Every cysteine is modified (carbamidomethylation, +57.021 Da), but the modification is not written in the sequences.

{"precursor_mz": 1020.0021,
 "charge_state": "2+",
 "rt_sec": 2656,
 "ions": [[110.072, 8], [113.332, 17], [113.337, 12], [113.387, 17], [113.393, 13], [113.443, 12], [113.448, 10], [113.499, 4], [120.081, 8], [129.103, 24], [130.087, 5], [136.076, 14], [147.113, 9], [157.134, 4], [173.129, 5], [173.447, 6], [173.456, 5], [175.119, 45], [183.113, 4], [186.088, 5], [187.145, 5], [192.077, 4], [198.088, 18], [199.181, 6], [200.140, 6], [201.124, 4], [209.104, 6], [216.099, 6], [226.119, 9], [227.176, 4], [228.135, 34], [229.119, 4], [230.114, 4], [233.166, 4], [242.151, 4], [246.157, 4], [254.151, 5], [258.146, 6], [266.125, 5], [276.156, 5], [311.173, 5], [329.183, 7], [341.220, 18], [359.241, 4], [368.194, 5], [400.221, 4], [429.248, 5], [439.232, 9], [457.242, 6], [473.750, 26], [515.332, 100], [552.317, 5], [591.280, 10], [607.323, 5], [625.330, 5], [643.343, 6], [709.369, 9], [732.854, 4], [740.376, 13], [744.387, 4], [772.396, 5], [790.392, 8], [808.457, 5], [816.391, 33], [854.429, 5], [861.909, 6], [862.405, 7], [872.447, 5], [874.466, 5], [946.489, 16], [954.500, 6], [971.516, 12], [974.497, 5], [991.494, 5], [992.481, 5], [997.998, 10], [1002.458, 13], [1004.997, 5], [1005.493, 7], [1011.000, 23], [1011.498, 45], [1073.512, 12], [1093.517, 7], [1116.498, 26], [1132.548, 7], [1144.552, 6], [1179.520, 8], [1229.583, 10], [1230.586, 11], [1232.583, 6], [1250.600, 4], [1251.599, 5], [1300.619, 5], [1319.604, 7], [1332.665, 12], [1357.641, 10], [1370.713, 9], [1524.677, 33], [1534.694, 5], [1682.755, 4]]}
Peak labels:
515.332  y5
1011.498  precursor-17(2+)
175.119  y1
228.135  b2
1524.677  b14
1011.000  precursor-18(2+)
198.088  internal SGA-18
341.220  b3
946.489  y8
120.081  F immonium
790.392  y7
1093.517  b11
1319.604  y12-17
216.099  internal SGA
200.140  a2
1534.694  y15-17
772.396  b8-18
246.157  y2
359.241  y3
732.854  y14(2+)
Leading candidate: INIFSGASTSDRCDGVLAR
Conf.: secure, 99%
Chemical formula: C84H139N27O30S | Calculated mass: 2037.9902 Da | Precursor mass error: -0.3 ppm | Bonds covered: 9 of 18

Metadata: Experimental condition: organism: mouse cecal microbiota; treatment: 100% U-13C glucose labelling; medium: deoxygenated M9 medium with 0.3 g/L sodium thioglycolate; setting: anaerobic incubation. Peptides were produced with trypsin as the protease. The spectra come from Orbitrap Fusion Lumos, and fragmentation was by HCD.